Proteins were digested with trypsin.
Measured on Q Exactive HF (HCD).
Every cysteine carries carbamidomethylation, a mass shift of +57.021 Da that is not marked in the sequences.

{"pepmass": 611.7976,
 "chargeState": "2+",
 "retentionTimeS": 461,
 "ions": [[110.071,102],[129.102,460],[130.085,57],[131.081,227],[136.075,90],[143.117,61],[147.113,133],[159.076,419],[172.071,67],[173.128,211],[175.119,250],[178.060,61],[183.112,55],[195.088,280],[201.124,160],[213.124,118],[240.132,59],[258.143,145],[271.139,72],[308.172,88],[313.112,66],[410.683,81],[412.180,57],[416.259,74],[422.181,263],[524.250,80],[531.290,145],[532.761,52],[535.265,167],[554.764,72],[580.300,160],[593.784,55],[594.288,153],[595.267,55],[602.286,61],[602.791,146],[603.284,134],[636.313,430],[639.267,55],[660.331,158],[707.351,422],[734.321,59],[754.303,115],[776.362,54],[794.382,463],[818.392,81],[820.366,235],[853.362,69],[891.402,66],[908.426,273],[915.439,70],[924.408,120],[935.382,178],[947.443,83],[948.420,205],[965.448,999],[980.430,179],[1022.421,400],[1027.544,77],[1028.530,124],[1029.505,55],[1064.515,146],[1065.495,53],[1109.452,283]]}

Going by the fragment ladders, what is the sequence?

Precursor m/z 611.7976 at 2+ works out to 1221.581 Da neutral mass.

Stepping through the y ions from the C-terminus, beginning from water plus a proton (19.018):
y1 175.119: +156.101 = R
y3 422.181: +247.062 = perhaps C(+57.02) + S (order unknown)
y4 535.265: +113.084 = L/I
y5 636.313: +101.048 = T
y6 707.351: +71.038 = A
y7 794.382: +87.031 = S
y8 908.426: +114.044 = N
y9 965.448: +57.022 = G
y10 1064.515: +99.067 = V
Subtracting the last y ion from MH+: 158.07 = perhaps A + S, or G + T (order unknown)

b series, reading in from the N-terminus, initial value a proton (1.007):
b2 159.076: +158.069 = perhaps A + S, or G + T (order unknown)
b3 258.143: +99.067 = V

So far the sequence reads [158.069 Da]VGNSATL[247.062 Da]R, with masses in place of the unread parts. Mass does not tell L from I, so L stands for either.

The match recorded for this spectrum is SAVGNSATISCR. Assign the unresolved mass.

158.069 = SA (calculated 158.069)
247.062 = SC[+57.0215] (calculated 247.063)
Calculated mass 1221.577 Da; observed 1221.581 Da.

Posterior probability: 99%
Assigned peaks: y9 (965.45); y7 (794.38); y5 (636.31); y6 (707.35); b2 (159.08); y8 (908.43); y3 (422.18); y1 (175.12); a2 (131.08); int(IS-CO) (173.13); y9-NH3 (948.42); y4 (535.27); int(IS) (201.12); y10 (1064.52); precursor-H2O²⁺ (602.79); b3 (258.14); precursor-NH3²⁺ (603.28); y9-H2O (947.44); y10-NH3²⁺ (524.25); int(VGN) (271.14); int(GN) (172.07); y8-NH3 (891.40); b3-H2O (240.13); b5-NH3 (412.18); int(IS-H2O) (183.11); y10²⁺ (532.76)